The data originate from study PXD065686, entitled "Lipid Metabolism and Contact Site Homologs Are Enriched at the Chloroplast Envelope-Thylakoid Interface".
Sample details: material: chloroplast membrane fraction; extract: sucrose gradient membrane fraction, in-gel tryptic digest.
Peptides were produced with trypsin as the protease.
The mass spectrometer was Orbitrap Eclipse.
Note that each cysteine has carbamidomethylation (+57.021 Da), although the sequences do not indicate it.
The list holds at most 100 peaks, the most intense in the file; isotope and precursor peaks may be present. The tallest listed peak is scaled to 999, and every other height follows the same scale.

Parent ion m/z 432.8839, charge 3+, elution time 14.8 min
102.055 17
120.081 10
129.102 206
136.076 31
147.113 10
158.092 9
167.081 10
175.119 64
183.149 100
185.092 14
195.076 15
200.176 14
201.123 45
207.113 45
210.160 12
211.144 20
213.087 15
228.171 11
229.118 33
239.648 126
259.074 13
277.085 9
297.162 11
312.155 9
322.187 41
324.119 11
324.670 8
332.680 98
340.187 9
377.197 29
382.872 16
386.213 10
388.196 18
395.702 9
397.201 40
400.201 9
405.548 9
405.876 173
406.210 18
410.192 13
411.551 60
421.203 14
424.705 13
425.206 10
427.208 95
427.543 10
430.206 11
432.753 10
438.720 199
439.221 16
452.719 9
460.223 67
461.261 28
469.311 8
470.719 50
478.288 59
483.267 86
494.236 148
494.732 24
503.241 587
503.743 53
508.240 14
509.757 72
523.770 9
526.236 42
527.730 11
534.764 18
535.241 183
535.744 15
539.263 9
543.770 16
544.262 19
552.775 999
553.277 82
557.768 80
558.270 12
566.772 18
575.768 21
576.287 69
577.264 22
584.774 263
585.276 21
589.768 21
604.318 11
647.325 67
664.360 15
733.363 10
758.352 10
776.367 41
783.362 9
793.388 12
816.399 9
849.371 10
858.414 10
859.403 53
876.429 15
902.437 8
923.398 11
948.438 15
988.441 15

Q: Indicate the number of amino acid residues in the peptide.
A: A total of 10 residues.

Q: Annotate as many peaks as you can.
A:
y9-CH4SO++ 552.78
y8-CH4SO++ 503.24
y9++ 584.77
y7-CH4SO++ 438.72
y8++ 535.24
y3++ 239.65
y5++ 332.68
precursor-NH3+++ 427.21
y9-CH4SO++ isotope 553.28
y4-NH3 576.29
y5-NH3 647.33
y1 175.12
precursor-CH4SO+++ 411.55
y3 478.29
y8-CH4SO++ isotope 503.74
y7++ 470.72
y8-H2O++ 526.24
y6-NH3 776.37
y2 322.19
y6++ 397.20
y3-NH3 461.26
y9-H2O++ 575.77
y9++ isotope 585.28
b2-NH3 211.14
y6-H2O++ 388.20
Imm-E 102.06
y7-CH4SO++ isotope 439.22
y8++ isotope 535.74
y7-CH4SO 876.43
a2 200.18
b2-H2O 210.16
y6 793.39
y4++ 297.16
y7-NH3 923.40
b2 228.17
Imm-F 120.08
precursor-NH3+++ isotope 427.54
b3-NH3 340.19
y1-NH3 158.09

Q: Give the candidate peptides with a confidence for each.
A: KVEM[+15.9949]EADRFR, 0.99

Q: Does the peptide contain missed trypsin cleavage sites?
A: Yes, 2; the enzyme did not cut after K1 and R8.

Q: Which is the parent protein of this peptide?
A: ATP synthase subunit b, chloroplastic (atpF, P08214, Pisum sativum), residues 76 to 85; number of other genes with the same peptide: 1.